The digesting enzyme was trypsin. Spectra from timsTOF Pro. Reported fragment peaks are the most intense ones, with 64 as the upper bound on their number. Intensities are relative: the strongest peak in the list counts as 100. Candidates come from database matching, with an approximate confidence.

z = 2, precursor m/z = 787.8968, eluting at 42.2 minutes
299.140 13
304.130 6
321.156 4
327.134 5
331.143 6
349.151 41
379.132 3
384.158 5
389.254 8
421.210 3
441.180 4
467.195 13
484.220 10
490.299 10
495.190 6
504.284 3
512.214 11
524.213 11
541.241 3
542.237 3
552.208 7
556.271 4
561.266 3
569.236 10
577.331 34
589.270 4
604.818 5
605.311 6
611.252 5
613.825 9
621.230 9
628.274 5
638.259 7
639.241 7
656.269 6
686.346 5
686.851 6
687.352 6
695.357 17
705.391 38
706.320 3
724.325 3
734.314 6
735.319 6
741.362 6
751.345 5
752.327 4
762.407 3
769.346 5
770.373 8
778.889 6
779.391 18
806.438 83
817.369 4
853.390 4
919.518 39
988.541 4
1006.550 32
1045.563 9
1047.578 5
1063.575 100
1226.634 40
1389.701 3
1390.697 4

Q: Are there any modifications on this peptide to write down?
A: No, there is none to report.

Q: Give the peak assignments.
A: 389.25 = y3 +TIR, 490.30 = y4 +T, 577.33 = y5 +S, 705.39 = y6 +Q, 806.44 = y7 +T, 919.52 = y8 +L, 1006.55 = y9 +S, 1063.58 = y10 +G, 1226.63 = y11 +Y, 613.83 = y11++, 1389.70 = y12 +Y, 695.36 = y12++, 349.15 = b3 +ANY, 512.21 = b4 +Y, 569.24 = b5 +G, 656.27 = b6 +S, 769.35 = b7 +L, 988.54 = y9-H2O, 1045.56 = y10-H2O, 604.82 = y11-H2O++, 605.31 = y11-NH3++, 686.35 = y12-H2O++, 331.14 = b3-H2O, 495.19 = b4-NH3, 552.21 = b5-NH3, 638.26 = b6-H2O, 639.24 = b6-NH3, 751.35 = b7-H2O, 752.33 = b7-NH3, 321.16 = a3, 484.22 = a4, 541.24 = a5, 628.27 = a6, 741.36 = a7, 778.89 = precursor-H2O++, 299.14 = int YY-CO, 327.13 = int YY, 384.16 = int YYG, 421.21 = int YGSL, 441.18 = int NYY, 686.85 = y12-H2O++ isotope, 687.35 = y12-H2O++ 2nd isotope, 1390.70 = y12 isotope

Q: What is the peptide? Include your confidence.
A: ANYYGSLTQSTTIR (almost certain, 98%)

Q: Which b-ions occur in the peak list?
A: b3, b4, b5, b6 and b7.

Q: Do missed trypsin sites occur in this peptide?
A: Missed sites: 0.

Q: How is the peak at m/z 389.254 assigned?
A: Peak m/z 389.254 -> y3: the last 3 residues (TIR), charge 1+.

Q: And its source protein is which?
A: inositol-3-phosphate synthase (EDS130_LOCUS34364, A0A815J1M4, Adineta ricciae), residues 138 to 151 (shared; other genes: 2).